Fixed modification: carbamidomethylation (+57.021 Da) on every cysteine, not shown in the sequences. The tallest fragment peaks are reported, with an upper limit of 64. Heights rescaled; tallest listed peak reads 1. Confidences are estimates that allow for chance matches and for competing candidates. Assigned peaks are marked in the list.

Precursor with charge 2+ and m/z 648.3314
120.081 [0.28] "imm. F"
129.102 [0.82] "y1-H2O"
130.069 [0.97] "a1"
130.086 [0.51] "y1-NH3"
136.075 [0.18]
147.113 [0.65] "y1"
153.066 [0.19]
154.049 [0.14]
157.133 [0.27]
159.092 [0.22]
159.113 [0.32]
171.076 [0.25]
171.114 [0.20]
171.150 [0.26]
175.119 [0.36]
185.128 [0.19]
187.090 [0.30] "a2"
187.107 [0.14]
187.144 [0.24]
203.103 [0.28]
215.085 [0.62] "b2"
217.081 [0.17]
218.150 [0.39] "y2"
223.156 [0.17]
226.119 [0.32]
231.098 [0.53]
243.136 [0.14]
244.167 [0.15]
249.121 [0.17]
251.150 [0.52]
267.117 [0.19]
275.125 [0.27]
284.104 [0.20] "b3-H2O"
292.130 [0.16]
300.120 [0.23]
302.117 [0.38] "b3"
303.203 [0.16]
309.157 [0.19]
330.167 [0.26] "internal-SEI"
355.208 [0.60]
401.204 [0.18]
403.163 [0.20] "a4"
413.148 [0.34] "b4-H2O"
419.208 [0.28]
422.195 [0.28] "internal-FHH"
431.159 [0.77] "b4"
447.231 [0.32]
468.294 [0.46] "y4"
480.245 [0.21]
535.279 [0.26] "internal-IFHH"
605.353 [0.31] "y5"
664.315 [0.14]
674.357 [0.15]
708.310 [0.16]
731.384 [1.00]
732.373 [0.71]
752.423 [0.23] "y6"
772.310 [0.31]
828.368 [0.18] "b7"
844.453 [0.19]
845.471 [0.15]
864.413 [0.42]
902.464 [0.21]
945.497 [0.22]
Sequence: (+26)-MGSEIFHHLAK
Assignment confidence: 0.80
Measured neutral mass: 1294.648 Da

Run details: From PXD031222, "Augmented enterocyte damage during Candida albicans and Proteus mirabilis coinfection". Species in the dataset: Candida albicans and Proteus mirabilis HI4320. The sample: strain: HI4320; medium: KBM cell culture medium; treatment: none (unconditioned medium); time: 5 h. Proteins were subjected to digestion with trypsin. Note that the instrument was Q Exactive HF.